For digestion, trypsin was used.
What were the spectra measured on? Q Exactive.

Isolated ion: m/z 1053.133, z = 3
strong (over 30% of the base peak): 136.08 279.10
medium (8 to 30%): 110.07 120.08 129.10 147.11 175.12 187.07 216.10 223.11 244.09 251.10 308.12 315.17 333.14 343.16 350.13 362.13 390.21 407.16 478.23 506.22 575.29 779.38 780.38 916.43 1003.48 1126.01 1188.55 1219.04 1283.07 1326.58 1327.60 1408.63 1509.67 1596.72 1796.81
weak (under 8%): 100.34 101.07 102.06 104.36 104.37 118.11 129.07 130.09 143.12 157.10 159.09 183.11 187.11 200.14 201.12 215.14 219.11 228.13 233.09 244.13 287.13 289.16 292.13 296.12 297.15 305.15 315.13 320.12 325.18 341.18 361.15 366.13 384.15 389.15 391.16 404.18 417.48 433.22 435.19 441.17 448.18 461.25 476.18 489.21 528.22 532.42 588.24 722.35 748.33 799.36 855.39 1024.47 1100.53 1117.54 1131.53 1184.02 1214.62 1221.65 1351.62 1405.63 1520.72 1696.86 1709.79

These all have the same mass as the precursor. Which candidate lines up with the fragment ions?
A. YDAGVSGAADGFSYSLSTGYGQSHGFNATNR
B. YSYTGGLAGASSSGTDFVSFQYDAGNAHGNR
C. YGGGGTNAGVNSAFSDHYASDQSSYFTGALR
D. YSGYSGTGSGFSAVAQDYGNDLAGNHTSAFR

A.

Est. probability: 99%
Ions assigned: 101.07 is imm Q | 110.07 is imm H | 120.08 is imm F | 129.07 is internal-AG | 129.10 is internal-GV-CO | 136.08 is imm Y | 157.10 is internal-GV | 175.12 is y1 | 183.11 is internal-SL-H2O | 187.07 is internal-DA | 187.11 is internal-VS | 201.12 is internal-SL | 216.10 is internal-QS | 228.13 is internal-AGV | 244.09 is internal-DAG | 244.13 is internal-GVS | 251.10 is a2 | 279.10 is b2 | 287.13 is internal-NAT | 289.16 is y2 | 292.13 is internal-GFS | 315.13 is internal-GAAD | 315.17 is internal-AGVS | 320.12 is internal-DGF | 343.16 is internal-DAGV | 350.13 is b3 | 389.15 is b4-H2O | 390.21 is y3 | 407.16 is b4 | 461.25 is y4 | 478.23 is a5 | 506.22 is b5 | 575.29 is y5 | 722.35 is y6 | 779.38 is y7 | 855.39 is y16^2 | 916.43 is y8 | 1003.48 is y9 | 1126.01 is y21^2 | 1131.53 is y10 | 1188.55 is y11 | 1219.04 is y23^2 | 1283.07 is y25^2 | 1326.58 is y26^2 | 1351.62 is y12 | 1408.63 is y13 | 1509.67 is y14 | 1596.72 is y15 | 1709.79 is y16 | 1796.81 is y17